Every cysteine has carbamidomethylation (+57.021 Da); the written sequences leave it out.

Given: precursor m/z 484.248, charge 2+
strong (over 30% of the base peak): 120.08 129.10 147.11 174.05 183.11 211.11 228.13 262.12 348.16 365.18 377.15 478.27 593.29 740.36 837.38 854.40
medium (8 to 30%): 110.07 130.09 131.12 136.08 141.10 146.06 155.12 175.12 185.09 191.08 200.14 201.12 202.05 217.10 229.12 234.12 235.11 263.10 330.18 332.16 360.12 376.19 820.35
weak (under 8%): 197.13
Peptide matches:
* INFDLW[Dioxidation]K (prob. 90%)
Theoretical neutral mass: 966.4811 Da
Backbone bonds with an ion: 6 of 6
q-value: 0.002
Labelled peaks:
y2-NH3: 348.16
y2: 365.18
y3: 478.27
y5: 740.36
imm F: 120.08
y4: 593.29
y6: 854.40
b2: 228.13
y6-NH3: 837.38
y1: 147.11
y1-H2O: 129.10
b2-NH3: 211.11
internal-NF: 262.12
internal-NFD: 377.15
y1-NH3: 130.09
internal-FD: 263.10
internal-DL-CO: 201.12
a2: 200.14
internal-NF-CO: 234.12
internal-LW[Dioxidation]: 332.16
internal-DL: 229.12
internal-FDL: 376.19
internal-FD-CO: 235.11

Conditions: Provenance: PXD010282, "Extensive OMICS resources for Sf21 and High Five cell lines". Organisms in this study: Spodoptera frugiperda and Trichoplusia ni. Recorded for this sample: strain: Sf21; material: cells; extract: tryptic peptides, high pH reversed-phase prefractionated; method: MaxQuant Andromeda peak list, HCD FTMS. The digestion used trypsin. These are deconvoluted peaks, so an ion of higher charge, the precursor included, can appear at its 1+ m/z.